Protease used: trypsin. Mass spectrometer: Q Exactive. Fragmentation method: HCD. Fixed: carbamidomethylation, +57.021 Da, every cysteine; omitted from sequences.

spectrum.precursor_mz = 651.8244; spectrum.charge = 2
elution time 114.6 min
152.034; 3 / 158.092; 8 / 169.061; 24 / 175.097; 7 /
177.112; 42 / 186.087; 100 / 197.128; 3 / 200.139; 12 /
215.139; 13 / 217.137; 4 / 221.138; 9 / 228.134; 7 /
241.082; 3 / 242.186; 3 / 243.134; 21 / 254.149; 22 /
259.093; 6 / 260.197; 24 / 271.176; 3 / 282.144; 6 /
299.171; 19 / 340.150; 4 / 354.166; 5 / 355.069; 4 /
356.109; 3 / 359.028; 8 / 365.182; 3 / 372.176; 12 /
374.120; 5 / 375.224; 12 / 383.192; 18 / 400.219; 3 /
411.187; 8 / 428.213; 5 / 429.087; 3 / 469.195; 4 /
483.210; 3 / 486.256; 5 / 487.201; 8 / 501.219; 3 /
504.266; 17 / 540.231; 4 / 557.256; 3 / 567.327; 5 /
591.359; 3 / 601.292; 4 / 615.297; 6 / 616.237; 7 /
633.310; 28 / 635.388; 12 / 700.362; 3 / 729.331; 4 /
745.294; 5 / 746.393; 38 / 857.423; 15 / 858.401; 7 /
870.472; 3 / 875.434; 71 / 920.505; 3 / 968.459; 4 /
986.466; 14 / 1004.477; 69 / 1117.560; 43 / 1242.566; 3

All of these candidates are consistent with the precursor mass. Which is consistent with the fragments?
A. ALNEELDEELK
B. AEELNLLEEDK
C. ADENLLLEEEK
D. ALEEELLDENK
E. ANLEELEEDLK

Answer: E, ANLEELEEDLK.

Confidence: very strong, 99%
Identified fragments: 158.09 a2; 169.06 b2-NH3; 186.09 b2; 200.14 int NL-CO; 215.14 int LE-CO; 228.13 int NL; 241.08 int EE-H2O; 242.19 y2-H2O; 243.13 int LE; 259.09 int EE; 260.20 y2; 271.18 a3; 282.14 b3-NH3; 299.17 b3; 354.17 int LEE-H2O; 356.11 int EED-H2O; 372.18 int LEE; 374.12 int EED; 375.22 y3; 400.22 a4; 411.19 b4-NH3; 428.21 b4; 486.26 y4-H2O; 487.20 int LEED; 501.22 int EELE; 504.27 y4; 540.23 b5-NH3; 557.26 b5; 615.30 y5-H2O; 633.31 y5; 746.39 y6; 857.42 y7-H2O; 858.40 y7-NH3; 875.43 y7; 986.47 y8-H2O; 1004.48 y8; 1117.56 y9